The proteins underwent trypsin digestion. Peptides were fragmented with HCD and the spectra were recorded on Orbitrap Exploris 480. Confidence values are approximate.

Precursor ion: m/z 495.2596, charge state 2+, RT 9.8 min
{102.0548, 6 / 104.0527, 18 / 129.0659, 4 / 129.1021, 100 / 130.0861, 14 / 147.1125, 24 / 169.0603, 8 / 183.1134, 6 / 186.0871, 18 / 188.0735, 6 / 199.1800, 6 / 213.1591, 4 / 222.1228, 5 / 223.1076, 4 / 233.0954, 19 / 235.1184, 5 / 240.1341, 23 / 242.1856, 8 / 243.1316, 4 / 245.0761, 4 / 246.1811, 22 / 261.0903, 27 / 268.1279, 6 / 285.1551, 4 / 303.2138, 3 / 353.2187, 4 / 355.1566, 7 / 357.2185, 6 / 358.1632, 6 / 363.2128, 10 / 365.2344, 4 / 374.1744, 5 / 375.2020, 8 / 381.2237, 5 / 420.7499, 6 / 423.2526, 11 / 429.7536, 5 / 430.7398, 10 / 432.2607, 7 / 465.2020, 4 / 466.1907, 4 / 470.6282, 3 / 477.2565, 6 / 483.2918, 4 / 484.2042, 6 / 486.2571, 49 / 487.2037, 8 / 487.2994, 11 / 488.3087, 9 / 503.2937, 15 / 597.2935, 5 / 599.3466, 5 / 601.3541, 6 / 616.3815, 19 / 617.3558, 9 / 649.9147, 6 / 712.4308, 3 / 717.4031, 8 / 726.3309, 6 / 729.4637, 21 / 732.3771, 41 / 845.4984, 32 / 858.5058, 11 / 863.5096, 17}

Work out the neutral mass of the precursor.
It is 988.505 Da, since (m/z − 1.00728) × 2 gives that value.

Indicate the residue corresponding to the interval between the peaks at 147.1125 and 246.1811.
For a gap of 99.0686, the match is valine (V), with residue mass 99.0684.

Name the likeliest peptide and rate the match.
{"EKDELEVK": "very strong, 99%"}

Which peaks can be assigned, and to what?
102.0548 a1, 129.1021 y1-H2O, 130.0861 y1-NH3, 147.1125 y1, 240.1341 b2-H2O, 246.1811 y2, 358.1632 internal-DEL, 430.7398 y7(2+), 484.2042 b4-H2O, 486.2571 precursor-H2O(2+), 487.2037 internal-DELE, 488.3087 y4, 597.2935 b5-H2O, 617.3558 y5, 726.3309 b6-H2O, 732.3771 y6
Probably mixed in: MEIIKNNK [z=2] - 261.0903 b2, 374.1744 b3, 503.2937 y4, 616.3815 y5, 729.4637 y6, 858.5058 y7